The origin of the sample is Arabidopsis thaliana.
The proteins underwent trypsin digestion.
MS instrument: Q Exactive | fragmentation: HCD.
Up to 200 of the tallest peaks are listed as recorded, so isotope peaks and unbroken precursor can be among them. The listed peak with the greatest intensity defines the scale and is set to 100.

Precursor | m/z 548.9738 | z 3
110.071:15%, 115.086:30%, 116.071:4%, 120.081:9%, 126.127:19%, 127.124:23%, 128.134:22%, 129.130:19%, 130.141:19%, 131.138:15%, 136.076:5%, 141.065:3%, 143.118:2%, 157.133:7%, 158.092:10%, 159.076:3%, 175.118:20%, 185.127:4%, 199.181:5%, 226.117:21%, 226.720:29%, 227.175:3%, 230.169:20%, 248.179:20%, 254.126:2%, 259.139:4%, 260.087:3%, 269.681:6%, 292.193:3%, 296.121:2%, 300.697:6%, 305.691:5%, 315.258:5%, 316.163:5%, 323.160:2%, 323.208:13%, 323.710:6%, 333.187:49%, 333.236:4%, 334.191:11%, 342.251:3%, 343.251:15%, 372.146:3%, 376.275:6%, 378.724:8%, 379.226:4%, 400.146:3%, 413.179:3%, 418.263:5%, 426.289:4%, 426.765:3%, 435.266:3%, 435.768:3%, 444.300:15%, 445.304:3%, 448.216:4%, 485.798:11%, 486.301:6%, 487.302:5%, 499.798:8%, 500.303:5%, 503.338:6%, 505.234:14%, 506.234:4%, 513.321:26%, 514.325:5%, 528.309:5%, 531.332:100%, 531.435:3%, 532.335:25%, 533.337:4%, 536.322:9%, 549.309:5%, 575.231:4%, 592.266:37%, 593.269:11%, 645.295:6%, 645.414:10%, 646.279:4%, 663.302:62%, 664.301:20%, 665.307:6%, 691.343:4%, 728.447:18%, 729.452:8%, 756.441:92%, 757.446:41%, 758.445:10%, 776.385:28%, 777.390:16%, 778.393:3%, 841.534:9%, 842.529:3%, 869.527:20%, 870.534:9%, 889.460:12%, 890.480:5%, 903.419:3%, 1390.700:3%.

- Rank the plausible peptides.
  [TMT6plex]-LTSPQLLASGDGTR (confidence 0.99)

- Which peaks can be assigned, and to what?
  175.118 (y1); 333.187 (y3); 448.216 (y4); 505.234 (y5); 592.266 (y6); 663.302 (y7); 776.385 (y8); 343.251 (b1); 444.300 (b2); 531.332 (b3); 756.441 (b5); 869.527 (b6); 158.092 (y1-NH3); 259.139 (y2-NH3); 316.163 (y3-NH3); 645.295 (y7-H2O); 646.279 (y7-NH3); 426.289 (b2-H2O); 513.321 (b3-H2O); 315.258 (a1); 503.338 (a3); 728.447 (a5); 841.534 (a6); 141.065 (int. AS-H2O); 157.133 (int. LA-CO); 159.076 (int. AS); 185.127 (int. LA); 199.181 (int. LL-CO); 226.117 (int. PQ); 227.175 (int. LL); 260.087 (int. SGD); 230.169 (tag ion); 126.127 (reporter ion); 127.124 (reporter ion); 128.134 (reporter ion); 129.130 (reporter ion); 130.141 (reporter ion); 131.138 (reporter ion); 334.191 (y3 isotope); 445.304 (b2 isotope); 506.234 (y5 isotope); 514.325 (b3-H2O isotope); 532.335 (b3 isotope); 533.337 (b3 2nd isotope); 593.269 (y6 isotope); 664.301 (y7 isotope); 665.307 (y7 2nd isotope); 729.452 (a5 isotope); 757.446 (b5 isotope); 758.445 (b5 2nd isotope); 777.390 (y8 isotope); 778.393 (y8 2nd isotope); 842.529 (a6 isotope); 870.534 (b6 isotope)

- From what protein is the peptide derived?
  Uncharacterized protein (AN1_LOCUS6532, A0A654EU67), residues 280 to 293; number of other genes with the same peptide: 3.

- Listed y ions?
  y1, y3, y4, y5, y6, y7 and y8.

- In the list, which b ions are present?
  b1, b2, b3, b5 and b6.